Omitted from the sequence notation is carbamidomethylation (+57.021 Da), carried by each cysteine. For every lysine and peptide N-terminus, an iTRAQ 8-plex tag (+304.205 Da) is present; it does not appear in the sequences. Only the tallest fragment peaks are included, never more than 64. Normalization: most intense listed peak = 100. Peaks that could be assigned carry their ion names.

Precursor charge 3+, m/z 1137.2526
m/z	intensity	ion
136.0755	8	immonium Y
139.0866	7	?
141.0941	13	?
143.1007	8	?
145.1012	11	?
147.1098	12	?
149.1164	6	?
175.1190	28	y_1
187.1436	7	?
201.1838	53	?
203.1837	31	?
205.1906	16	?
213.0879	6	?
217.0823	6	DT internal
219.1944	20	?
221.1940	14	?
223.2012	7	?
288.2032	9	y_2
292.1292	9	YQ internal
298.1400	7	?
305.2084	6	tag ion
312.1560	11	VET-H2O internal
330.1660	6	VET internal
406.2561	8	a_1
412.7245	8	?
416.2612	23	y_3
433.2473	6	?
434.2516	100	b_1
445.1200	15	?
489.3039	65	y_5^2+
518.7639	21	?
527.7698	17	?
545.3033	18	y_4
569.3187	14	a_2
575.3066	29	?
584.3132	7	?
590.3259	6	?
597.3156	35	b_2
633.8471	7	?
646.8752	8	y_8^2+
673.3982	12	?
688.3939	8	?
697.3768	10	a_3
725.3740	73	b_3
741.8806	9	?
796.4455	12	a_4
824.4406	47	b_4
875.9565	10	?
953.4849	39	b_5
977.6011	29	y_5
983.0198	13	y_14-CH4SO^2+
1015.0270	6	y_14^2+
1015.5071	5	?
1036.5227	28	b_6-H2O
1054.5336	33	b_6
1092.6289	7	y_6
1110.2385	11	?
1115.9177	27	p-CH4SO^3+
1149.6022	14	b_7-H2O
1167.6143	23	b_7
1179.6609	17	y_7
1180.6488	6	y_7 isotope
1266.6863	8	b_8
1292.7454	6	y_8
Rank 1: EYQVETIVDTLCTNM(ox)LSDKEQLR
Match confidence: 99%
Mods: oxidation on M15; Monoisotopic mass: 3408.7366 Da; Precursor error: -0.2 ppm; Matched intensity: 66%; Protein match: Cullin-associated NEDD8-dissociated protein 1 (Cand1, P97536); Residues: 81-103; Measured neutral mass: 3408.736 Da

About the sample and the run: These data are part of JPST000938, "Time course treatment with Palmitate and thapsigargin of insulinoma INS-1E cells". The analysed material came from Rattus rattus. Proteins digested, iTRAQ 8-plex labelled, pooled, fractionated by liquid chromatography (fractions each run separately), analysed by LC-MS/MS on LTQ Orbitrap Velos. Sample conditions: material: INS-1E insulinoma cells; strain: INS-1E. The digesting enzyme was trypsin. Data were collected with HCD fragmentation on LTQ Orbitrap Velos.